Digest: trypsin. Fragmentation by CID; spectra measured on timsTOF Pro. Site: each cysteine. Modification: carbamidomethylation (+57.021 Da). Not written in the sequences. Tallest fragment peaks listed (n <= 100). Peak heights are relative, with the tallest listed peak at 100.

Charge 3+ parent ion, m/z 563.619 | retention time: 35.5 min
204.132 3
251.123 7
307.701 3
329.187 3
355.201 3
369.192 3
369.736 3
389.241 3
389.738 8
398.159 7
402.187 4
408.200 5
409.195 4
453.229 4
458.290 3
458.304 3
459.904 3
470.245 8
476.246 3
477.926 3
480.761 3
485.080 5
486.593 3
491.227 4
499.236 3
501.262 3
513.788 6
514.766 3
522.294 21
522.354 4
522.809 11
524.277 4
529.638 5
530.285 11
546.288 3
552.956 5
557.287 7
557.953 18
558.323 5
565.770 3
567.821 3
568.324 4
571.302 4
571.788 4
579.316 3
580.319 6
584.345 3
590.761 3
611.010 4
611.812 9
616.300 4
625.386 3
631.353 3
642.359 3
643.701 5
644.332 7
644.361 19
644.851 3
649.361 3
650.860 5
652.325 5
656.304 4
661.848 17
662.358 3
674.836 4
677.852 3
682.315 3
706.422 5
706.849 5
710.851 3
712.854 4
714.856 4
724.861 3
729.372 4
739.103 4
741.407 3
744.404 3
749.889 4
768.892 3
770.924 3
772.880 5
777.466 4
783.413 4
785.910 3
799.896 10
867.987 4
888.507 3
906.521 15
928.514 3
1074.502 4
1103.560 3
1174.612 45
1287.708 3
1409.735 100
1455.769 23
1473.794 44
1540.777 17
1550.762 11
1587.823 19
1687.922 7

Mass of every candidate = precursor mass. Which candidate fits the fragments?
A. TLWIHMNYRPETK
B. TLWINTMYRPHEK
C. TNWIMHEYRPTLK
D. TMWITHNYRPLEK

C, that is, TNWIMHEYRPTLK. b and y ions matched: 1 for A, 1 for B, 10 for C and 3 for D.

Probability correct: 0.90
Assignments:
1174.612	y9
1473.794	y11
1455.769	y11-H2O
522.294	y8++
644.361	y10++
1587.823	y12
557.953	precursor-NH3+++
906.521	y7
398.159	int MHE
513.788	y8-NH3++
706.849	b11-NH3++
777.466	y6
402.187	b3
656.304	b10-NH3++
616.300	b9++
785.910	y12-NH3++
389.241	y6++
307.701	y5++
458.304	y4
888.507	y7-H2O
1287.708	y10